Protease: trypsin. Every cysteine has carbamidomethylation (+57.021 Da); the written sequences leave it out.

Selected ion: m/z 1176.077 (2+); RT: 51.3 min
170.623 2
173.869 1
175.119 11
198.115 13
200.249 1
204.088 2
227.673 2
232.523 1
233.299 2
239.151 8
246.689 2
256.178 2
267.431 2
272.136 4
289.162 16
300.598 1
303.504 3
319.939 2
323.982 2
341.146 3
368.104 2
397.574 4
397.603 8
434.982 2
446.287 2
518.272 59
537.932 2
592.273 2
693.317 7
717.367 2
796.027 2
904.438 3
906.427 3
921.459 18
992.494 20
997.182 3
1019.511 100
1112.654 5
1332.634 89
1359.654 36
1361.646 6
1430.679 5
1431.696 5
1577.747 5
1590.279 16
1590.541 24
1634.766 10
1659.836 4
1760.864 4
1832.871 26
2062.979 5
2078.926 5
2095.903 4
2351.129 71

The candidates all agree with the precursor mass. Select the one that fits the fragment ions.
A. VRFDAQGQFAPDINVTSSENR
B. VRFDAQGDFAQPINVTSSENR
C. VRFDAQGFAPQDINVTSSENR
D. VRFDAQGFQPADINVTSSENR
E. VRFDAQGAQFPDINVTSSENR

Chosen: C (VRFDAQGFAPQDINVTSSENR).

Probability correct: 99%
Annotation: 175.119 = y1 | 239.151 = b2-NH3 | 256.178 = b2 | 272.136 = y2-NH3 | 289.162 = y2 | 341.146 = int. PQD | 518.272 = b4 | 592.273 = y5 | 693.317 = y6 | 717.367 = b6 | 904.438 = b8-NH3 | 906.427 = y8 | 921.459 = b8 | 992.494 = b9 | 1019.511 = y9 | 1332.634 = b12 | 1359.654 = y12 | 1430.679 = y13 | 1577.747 = y14 | 1634.766 = y15 | 2062.979 = b19 | 2078.926 = y19-NH3 | 2351.129 = parent